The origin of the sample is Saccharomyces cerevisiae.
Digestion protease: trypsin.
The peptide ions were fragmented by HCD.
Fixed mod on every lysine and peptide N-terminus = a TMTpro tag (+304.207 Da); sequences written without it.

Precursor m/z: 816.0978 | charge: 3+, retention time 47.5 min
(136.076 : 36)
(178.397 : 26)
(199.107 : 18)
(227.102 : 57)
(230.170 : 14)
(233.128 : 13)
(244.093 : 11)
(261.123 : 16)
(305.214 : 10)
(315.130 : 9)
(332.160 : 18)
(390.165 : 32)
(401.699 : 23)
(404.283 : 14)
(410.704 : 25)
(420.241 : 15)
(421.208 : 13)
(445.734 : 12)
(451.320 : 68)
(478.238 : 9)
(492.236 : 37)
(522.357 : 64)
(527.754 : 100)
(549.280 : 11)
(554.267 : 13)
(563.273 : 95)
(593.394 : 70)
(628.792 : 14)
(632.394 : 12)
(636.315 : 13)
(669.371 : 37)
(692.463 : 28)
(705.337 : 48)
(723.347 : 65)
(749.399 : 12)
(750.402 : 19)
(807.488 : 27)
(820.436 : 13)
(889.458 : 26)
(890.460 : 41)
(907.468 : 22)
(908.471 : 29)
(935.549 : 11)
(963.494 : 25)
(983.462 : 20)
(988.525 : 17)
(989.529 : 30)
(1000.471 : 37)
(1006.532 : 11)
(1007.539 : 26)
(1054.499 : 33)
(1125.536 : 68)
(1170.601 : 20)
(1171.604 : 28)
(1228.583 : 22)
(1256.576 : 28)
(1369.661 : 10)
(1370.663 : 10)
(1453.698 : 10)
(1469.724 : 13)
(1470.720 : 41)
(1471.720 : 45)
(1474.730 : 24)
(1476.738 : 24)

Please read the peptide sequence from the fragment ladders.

At charge 3+, a precursor m/z of 816.0978 gives a neutral mass of 2445.272 Da.

The y ladder begins at 19.018 (water plus a proton) and is read from the C-terminus:
y1 451.320: +432.302 = K(+304.21)
y2 522.357: +71.037 = A
y3 593.394: +71.037 = A
y4 692.463: +99.069 = V
y5 807.488: +115.025 = D
y6 935.549: +128.061 = Q
Going from the last y ion to the whole peptide (MH+): 1510.73 = an open gap

b ladder (N-terminus first), start = proton (1.007):
b1 420.241: +419.234 = D with the terminal +304.21
b2 549.280: +129.039 = E
b3 636.315: +87.035 = S
b4 723.347: +87.032 = S
b6 983.462: +260.115 = perhaps L/I + M(+15.99), or P + Y (order unknown)
b7 1054.499: +71.037 = A
b8 1125.536: +71.037 = A
b9 1256.576: +131.040 = M
b10 1369.661: +113.085 = L/I

b 1369.661 plus y 935.549 differs from the neutral mass plus two protons by 142.08 = possibly A + A

That gives DESS<260.115>AAML<142.08>QDVAAK; these steps do not settle the rest. Each L may be isoleucine.

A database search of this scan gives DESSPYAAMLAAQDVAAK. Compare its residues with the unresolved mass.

260.115 Da is PY, whose residues add up to 260.116.
142.08 Da is AA, whose residues add up to 142.074.
Whole peptide: calculated 2445.271 Da, measured 2445.272.

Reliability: almost certain
Fragment ions:
* 136.08 = imm(Y)
* 305.21 = cleaved tag
* 315.13 = internal-AQD
* 332.16 = internal-PYA
* 420.24 = b1
* 451.32 = y1
* 522.36 = y2
* 549.28 = b2
* 593.39 = y3
* 636.32 = b3
* 692.46 = y4
* 705.34 = b4-H2O
* 723.35 = b4
* 807.49 = y5
* 935.55 = y6
* 983.46 = b6
* 1054.50 = b7
* 1125.54 = b8
* 1228.58 = a9
* 1256.58 = b9
* 1369.66 = b10
* 1370.66 = b10 M+1